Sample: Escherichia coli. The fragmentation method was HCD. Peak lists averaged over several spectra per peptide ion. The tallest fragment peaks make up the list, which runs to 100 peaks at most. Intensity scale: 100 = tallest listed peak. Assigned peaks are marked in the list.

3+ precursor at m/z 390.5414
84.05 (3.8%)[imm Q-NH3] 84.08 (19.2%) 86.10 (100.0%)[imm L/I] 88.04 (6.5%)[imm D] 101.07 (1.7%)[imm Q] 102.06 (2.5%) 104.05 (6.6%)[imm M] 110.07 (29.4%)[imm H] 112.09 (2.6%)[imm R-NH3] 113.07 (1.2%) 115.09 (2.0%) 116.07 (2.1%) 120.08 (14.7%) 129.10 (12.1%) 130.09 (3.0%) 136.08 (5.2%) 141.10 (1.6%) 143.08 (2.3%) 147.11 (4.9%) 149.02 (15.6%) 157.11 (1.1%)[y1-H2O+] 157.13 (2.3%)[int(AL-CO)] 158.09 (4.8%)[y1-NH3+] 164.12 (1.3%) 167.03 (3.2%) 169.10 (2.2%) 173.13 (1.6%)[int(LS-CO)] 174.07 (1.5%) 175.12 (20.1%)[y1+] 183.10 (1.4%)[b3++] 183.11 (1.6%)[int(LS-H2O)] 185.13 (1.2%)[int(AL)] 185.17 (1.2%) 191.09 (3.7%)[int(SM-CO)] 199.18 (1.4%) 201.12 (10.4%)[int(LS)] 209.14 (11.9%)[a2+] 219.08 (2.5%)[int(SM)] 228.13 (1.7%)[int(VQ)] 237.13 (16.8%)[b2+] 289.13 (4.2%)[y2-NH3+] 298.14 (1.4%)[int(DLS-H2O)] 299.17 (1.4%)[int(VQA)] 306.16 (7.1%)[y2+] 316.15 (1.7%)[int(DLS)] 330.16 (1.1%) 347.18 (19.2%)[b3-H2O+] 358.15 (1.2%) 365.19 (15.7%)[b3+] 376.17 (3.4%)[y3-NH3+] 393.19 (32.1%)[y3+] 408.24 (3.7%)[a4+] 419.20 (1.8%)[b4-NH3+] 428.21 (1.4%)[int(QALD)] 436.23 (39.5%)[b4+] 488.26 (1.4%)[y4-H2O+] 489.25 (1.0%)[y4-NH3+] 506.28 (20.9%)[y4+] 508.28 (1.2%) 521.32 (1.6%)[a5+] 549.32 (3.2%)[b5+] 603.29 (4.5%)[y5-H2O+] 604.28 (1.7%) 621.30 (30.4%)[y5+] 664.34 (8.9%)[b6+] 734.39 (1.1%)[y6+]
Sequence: HVQALDLSMR
Chance of being right: 99%
Calculated monoisotopic mass: 1168.6023 Da
Backbone bonds with an ion: 8 of 9
Organism: Escherichia coli
Order taken from the database: H1-V2